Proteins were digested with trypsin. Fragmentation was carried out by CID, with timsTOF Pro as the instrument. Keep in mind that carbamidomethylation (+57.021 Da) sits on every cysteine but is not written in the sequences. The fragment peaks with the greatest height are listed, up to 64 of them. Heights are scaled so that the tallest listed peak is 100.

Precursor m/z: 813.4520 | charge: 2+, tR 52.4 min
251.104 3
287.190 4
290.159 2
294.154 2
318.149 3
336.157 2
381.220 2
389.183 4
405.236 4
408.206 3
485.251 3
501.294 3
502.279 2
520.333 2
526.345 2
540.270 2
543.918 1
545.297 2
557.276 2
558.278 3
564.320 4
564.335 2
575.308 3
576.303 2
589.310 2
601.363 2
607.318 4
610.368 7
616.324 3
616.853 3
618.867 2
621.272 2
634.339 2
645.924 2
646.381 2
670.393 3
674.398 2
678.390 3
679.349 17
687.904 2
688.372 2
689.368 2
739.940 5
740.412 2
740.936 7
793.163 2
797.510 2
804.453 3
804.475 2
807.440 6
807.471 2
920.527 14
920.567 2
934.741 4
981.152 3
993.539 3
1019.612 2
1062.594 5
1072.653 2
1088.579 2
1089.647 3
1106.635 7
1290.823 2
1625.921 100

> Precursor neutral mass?
1624.889 Da, the result of (m/z minus 1.00728) times 2.

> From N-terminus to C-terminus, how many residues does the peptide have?
14 residues long.

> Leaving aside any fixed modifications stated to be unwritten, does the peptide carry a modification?
None to report.

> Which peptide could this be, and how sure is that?
FSTALSVLKDEFLR
Probability: 99%

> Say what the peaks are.
564.32 -> y4 | 679.35 -> y5 | 807.44 -> y6 | 920.53 -> y7 | 1019.61 -> y8 | 1106.64 -> y9 | 610.37 -> y10++ | 336.16 -> b3 | 607.32 -> b6 | 1062.59 -> b10 | 501.29 -> y8-H2O++ | 545.30 -> y9-NH3++ | 601.36 -> y10-H2O++ | 687.90 -> y12-NH3++ | 318.15 -> b3-H2O | 389.18 -> b4-H2O | 502.28 -> b5-H2O | 589.31 -> b6-H2O | 688.37 -> b7-H2O | 804.45 -> precursor-H2O++

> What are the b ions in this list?
b3, b6 and b10.

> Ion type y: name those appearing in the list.
y4, y5, y6, y7, y8, y9 and y10.